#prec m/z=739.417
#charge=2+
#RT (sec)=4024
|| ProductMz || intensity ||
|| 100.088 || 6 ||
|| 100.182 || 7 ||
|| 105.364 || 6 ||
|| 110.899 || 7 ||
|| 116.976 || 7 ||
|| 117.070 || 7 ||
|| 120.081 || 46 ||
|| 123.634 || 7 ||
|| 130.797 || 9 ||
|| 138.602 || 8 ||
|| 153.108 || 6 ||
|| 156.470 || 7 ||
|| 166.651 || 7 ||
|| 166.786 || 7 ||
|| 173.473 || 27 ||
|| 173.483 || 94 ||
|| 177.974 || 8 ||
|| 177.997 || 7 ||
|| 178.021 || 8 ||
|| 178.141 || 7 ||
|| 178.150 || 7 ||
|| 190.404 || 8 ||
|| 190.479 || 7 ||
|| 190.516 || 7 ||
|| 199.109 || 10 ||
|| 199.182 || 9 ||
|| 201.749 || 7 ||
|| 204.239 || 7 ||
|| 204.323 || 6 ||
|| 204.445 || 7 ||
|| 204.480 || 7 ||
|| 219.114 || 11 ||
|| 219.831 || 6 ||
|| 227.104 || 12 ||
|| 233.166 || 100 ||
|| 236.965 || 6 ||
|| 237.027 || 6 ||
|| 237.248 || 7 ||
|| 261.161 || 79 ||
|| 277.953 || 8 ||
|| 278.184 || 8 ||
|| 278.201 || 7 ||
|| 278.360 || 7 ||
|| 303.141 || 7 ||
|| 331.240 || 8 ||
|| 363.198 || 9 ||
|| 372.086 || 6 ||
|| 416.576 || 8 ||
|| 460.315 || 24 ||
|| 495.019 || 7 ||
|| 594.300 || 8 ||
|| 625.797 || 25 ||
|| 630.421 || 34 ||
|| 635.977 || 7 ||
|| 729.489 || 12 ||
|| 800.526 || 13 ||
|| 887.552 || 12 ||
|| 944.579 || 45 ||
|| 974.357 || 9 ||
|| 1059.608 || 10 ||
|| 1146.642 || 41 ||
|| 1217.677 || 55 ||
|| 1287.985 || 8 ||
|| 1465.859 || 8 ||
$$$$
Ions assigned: 120.08 imm(F), 219.11 int. FA, 233.17 a2, 261.16 b2, 460.32 y4, 630.42 y6, 729.49 y7, 800.53 y8, 887.55 y9, 944.58 y10, 1059.61 y11, 1146.64 y12, 1217.68 y13
Best hit: IFASDGSAVAVTVIK
Confidence: very high, 99%
Share of listed intensity explained: 49%; Neutral mass: 1476.819 Da; Order not shown by the fragments: I1-F2, A10-V11, T12-K15

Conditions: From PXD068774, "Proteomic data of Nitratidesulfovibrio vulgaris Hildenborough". The sample under study is from Nitratidesulfovibrio vulgaris str. Hildenborough. The sample: strain: Hildenborough DSM 644; material: whole cell pellet; treatment: no sulfamethoxazole; dose: 0 µM; medium: hydrogen, acetate, sulfate; time: day 31, late stationary phase; extract: tryptic digest of crude extract. Cleaved with trypsin. These are HCD spectra acquired on Orbitrap Fusion.